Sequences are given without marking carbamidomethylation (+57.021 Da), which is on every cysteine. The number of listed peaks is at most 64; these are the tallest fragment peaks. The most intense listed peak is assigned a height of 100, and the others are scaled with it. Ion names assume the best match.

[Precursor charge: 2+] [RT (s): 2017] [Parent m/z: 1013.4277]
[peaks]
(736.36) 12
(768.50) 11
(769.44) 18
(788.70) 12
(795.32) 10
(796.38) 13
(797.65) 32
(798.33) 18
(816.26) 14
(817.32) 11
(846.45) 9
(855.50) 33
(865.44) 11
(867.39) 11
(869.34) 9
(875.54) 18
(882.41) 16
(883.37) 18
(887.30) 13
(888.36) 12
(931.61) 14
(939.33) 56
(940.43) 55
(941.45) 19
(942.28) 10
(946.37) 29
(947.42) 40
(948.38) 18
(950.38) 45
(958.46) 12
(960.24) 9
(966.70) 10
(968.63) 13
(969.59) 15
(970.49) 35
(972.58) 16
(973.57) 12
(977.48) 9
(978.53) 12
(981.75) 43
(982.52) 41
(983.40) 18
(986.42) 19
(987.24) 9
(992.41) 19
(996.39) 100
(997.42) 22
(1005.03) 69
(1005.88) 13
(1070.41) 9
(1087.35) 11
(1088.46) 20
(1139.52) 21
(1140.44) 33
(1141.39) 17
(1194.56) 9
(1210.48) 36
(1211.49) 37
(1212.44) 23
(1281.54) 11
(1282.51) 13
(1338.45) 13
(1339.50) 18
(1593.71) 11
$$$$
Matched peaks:
* 795.32 = y6
* 882.41 = y7
* 939.33 = y8
* 1139.52 = y10
* 1210.48 = y11
* 1281.54 = y12
* 1338.45 = y13
* 1593.71 = y16
* 797.65 = y16²⁺
* 816.26 = b8
* 887.30 = b9
* 1087.35 = b11
* 992.41 = y9-H2O
* 798.33 = b8-H2O
* 869.34 = b9-H2O
What it could be:
- MWDGPTGAAEAGSCAEM(+15.99)LR [98%]
Modified residues: oxidation on M17
Molecular formula: C82H128N24O30S3
Monoisotopic mass: 2024.8390 Da
Mass error: +0.9 ppm
Cleavages seen: 8 of 18
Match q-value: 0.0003
Observed mass: 2024.841 Da
Residues the ladder does not order: M1-D3, G4-T6, E10-A11, C14-R19

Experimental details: Sample details: run type: standard; material: synthetic tryptic peptide pool. Which instrument and fragmentation? Orbitrap Fusion ETD and CID. Expect fragment mass errors of up to 0.5 m/z. These are synthetic peptides, not a digest.